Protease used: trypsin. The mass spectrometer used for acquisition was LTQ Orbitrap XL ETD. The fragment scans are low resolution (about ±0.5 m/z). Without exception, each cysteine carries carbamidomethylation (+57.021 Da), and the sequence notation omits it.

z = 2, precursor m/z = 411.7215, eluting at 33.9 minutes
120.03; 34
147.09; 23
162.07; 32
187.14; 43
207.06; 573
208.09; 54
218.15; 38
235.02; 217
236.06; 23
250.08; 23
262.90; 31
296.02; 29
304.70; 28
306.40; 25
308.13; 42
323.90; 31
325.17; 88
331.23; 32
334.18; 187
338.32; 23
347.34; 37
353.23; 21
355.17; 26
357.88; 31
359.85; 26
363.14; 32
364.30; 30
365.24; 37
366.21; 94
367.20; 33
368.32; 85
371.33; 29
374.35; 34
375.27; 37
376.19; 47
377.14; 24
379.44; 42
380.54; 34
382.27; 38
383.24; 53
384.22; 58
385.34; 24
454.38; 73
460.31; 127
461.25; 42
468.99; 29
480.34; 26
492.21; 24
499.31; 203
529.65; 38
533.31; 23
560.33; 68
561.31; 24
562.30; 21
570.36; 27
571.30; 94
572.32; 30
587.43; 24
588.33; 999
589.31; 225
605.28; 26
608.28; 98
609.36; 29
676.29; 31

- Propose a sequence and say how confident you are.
  #1 SFQELAK (prob. 0.99)

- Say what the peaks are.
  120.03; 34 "F immonium"
147.09; 23 "y1"
162.07; 32 "?"
187.14; 43 "?"
207.06; 573 "a2"
208.09; 54 "?"
218.15; 38 "y2"
235.02; 217 "b2"
236.06; 23 "?"
250.08; 23 "?"
262.90; 31 "?"
296.02; 29 "?"
304.70; 28 "?"
306.40; 25 "?"
308.13; 42 "?"
323.90; 31 "?"
325.17; 88 "?"
331.23; 32 "y3"
334.18; 187 "?"
338.32; 23 "?"
347.34; 37 "?"
353.23; 21 "?"
355.17; 26 "?"
357.88; 31 "?"
359.85; 26 "?"
363.14; 32 "b3"
364.30; 30 "?"
365.24; 37 "?"
366.21; 94 "?"
367.20; 33 "?"
368.32; 85 "y6++"
371.33; 29 "?"
374.35; 34 "?"
375.27; 37 "?"
376.19; 47 "?"
377.14; 24 "?"
379.44; 42 "?"
380.54; 34 "?"
382.27; 38 "?"
383.24; 53 "?"
384.22; 58 "?"
385.34; 24 "?"
454.38; 73 "?"
460.31; 127 "y4"
461.25; 42 "y4 isotope"
468.99; 29 "?"
480.34; 26 "?"
492.21; 24 "b4"
499.31; 203 "?"
529.65; 38 "?"
533.31; 23 "?"
560.33; 68 "?"
561.31; 24 "?"
562.30; 21 "?"
570.36; 27 "y5-H2O"
571.30; 94 "y5-NH3"
572.32; 30 "y5-NH3 isotope"
587.43; 24 "?"
588.33; 999 "y5"
589.31; 225 "y5 isotope"
605.28; 26 "b5"
608.28; 98 "?"
609.36; 29 "?"
676.29; 31 "b6"

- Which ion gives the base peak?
  The ion y5 gives the peak at m/z 588.33; it corresponds to the last 5 residues (QELAK), charge 1+.

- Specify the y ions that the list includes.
  y1, y2, y3, y4, y5 and y6.

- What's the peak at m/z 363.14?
  Peak m/z 363.14 -> b3: the first 3 residues (SFQ), charge 1+.